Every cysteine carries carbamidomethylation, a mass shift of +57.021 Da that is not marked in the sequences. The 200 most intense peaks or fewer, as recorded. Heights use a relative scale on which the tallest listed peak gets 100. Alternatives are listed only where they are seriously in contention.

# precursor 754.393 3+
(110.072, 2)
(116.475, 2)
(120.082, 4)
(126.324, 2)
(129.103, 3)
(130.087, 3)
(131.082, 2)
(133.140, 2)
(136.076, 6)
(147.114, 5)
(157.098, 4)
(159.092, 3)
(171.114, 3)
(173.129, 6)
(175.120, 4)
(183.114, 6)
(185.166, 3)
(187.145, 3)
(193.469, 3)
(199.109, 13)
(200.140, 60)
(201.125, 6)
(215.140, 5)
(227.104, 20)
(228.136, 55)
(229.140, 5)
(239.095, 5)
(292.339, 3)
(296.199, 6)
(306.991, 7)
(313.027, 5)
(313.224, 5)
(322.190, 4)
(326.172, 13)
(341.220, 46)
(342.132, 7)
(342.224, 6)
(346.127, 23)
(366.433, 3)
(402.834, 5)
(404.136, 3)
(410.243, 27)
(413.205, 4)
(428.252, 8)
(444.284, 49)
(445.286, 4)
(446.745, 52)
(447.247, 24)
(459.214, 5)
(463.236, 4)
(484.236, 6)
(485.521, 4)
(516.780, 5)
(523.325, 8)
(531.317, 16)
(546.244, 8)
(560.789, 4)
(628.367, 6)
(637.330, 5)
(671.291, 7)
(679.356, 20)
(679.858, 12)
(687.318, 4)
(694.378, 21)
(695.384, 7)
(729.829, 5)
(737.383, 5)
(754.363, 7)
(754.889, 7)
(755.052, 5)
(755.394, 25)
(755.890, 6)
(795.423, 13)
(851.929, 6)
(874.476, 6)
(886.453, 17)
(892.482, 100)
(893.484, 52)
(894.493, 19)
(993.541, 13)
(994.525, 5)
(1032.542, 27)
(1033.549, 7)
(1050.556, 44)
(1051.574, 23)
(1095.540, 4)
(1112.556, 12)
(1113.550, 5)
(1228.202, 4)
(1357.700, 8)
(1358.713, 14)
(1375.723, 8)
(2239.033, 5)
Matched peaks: 147.114 y1 +K, 444.284 y4 +PSL, 531.317 y5 +S, 694.378 y6 +Y, 795.423 y7 +T, 892.482 y8 +P, 446.745 y8²⁺, 993.541 y9 +T, 1050.556 y10 +G, 1375.723 y13 +PEV, 228.136 b2 +NL, 341.220 b3 +L, 428.252 b4 +S, 886.453 b8, 1112.556 b10 +PE, 129.103 y1-H2O, 130.087 y1-NH3, 874.476 y8-H2O, 1032.542 y10-H2O, 516.780 y10-H2O²⁺, 1357.700 y13-H2O, 679.356 y13-H2O²⁺, 410.243 b4-H2O, 523.325 b5-H2O, 1095.540 b10-NH3, 200.140 a2, 313.224 a3, 157.098 internal VG, 171.114 internal TP-CO, 173.129 internal LS-CO, 183.114 internal LS-H2O, 187.145 internal IT-CO, 199.109 internal TP, 201.125 internal LS, 215.140 internal IT, 227.104 internal PE, 326.172 internal PEV, 342.132 internal EDP, 346.127 internal TED, 459.214 internal ITED, 136.076 imm(Y), 229.140 b2+i, 342.224 b3+i, 445.286 y4+i, 447.247 y8²⁺+i, 679.858 y13-H2O²⁺+i, 695.384 y6+i, 893.484 y8+i, 894.493 y8+2i, 1033.549 y10-H2O+i, 1113.550 b10+i
Candidate: NLLSITEDPEVGTPTYSPSLK (0.99)
Monoisotopic mass: 2260.1475 Da
Intensity explained: 79%
Bond coverage: 13 of 20
Protein match: E3 ubiquitin-protein ligase PDZRN3 (PDZRN3, Q9UPQ7)
Protein positions: 807-827
Precursor neutral mass: 2260.157 Da
Order not fixed by the main ion series: N1-L2, I5-D8, P9-E10, P18-L20

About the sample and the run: Organism: Homo sapiens. Proteolytic enzyme: trypsin. Fragmentation | HCD.